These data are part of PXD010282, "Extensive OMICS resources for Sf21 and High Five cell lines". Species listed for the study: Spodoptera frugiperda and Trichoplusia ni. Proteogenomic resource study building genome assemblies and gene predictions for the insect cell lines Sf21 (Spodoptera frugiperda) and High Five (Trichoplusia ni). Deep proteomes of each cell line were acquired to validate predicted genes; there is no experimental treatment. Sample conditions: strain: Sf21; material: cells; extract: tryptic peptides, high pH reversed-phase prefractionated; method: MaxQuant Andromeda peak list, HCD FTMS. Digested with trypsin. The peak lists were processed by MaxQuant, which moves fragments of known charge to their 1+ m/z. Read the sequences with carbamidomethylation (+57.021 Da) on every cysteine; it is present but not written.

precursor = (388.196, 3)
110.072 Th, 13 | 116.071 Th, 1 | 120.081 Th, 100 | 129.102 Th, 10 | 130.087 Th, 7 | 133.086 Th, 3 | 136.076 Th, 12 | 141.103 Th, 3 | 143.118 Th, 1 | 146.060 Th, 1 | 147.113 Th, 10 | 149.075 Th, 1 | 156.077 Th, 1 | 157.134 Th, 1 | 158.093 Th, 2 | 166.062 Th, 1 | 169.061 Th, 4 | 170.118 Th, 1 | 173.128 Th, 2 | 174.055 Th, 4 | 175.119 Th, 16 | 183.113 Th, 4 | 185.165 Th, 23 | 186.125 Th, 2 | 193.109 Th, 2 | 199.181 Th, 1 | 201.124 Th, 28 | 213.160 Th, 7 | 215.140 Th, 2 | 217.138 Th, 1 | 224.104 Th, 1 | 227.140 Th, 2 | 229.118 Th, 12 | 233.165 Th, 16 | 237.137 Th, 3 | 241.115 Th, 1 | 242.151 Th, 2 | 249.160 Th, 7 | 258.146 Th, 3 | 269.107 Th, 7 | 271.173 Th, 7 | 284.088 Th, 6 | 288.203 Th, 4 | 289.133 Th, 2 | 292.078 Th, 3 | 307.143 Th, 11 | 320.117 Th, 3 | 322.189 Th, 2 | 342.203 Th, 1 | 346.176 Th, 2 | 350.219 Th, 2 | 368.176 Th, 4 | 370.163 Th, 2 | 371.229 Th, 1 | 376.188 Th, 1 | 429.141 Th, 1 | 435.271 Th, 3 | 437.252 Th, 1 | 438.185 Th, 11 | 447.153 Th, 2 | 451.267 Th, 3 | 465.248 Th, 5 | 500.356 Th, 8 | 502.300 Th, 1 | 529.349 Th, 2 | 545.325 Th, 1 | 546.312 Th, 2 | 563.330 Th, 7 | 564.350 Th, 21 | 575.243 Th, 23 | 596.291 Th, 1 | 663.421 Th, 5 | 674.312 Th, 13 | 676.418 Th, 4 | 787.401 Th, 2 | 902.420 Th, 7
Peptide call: FIDLVHMCK, probability 99%
Formula: C52H83N13O13S2; Theoretical neutral mass: 1161.5675 Da; Intensity explained: 65%; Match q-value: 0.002; Precursor neutral mass: 1161.566 Da; Order not shown by the fragments: F1-I2
Fragment matches: 147.113: y1 | 307.143: y2 | 438.185: y3 | 575.243: y4 | 674.312: y5 | 787.401: y6 | 902.420: y7 | 376.188: b3 | 129.102: y1-H2O | 130.087: y1-NH3 | 289.133: y2-H2O | 233.165: a2 | 185.165: internal-LV-CO | 201.124: internal-ID-CO | 213.160: internal-LV | 229.118: internal-ID | 237.137: internal-VH | 269.107: internal-HM | 292.078: internal-MC | 342.203: internal-IDL | 350.219: internal-LVH | 368.176: internal-VHM | 465.248: internal-DLVH | 110.072: immonium H | 120.081: immonium F